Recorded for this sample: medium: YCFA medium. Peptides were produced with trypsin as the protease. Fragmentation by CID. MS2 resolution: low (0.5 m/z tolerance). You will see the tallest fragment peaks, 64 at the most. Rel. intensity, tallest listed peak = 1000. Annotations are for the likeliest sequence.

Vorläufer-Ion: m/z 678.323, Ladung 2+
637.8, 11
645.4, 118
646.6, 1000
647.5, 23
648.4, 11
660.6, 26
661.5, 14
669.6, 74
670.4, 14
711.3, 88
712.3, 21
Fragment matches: 645.4: y6+; 711.3: b5+; 712.3: b5+ M+1
First choice: YRM(ox)EDALNATR - 60%
Measured neutral mass: 1354.631 Da